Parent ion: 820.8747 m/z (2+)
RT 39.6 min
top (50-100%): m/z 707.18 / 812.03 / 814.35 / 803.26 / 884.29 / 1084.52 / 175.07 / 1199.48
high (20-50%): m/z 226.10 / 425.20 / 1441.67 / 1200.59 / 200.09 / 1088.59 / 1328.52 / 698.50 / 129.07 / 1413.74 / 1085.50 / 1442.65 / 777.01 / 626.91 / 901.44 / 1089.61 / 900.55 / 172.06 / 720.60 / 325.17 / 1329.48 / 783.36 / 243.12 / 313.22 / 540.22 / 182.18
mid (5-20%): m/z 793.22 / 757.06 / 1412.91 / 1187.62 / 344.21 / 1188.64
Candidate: QALEDSLTNEDYSR (99%)
Mods: none; Elemental formula: C67H105N19O29; Calculated monoisotopic mass: 1639.7326 Da; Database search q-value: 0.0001
Peak annotations: {"y1": 175.07, "y3": 425.20, "y6": 783.36, "y7": 884.29, "y9": 1084.52, "y10": 1199.48, "y11": 1328.52, "y12": 1441.67, "y13^2": 757.06, "b2": 200.09, "b3": 313.22, "b2-H2O": 182.18, "a2": 172.06, "y4 or b5-NH3": 540.22, "parent-H2O^2": 812.03, "y9 M+1": 1085.50, "y10 M+1": 1200.59, "y11 M+1": 1329.48, "y12 M+1": 1442.65}

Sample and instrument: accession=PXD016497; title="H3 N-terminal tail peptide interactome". Sample origin: Xenopus laevis. The sample: material: egg extract; extract: biotinylated H3.3 N-terminal tail peptide pull-down, streptavidin beads. Proteolytic enzyme: trypsin. Fragmentation: HCD; instrument: Orbitrap Fusion. The fragment scans are low resolution (about ±0.5 m/z).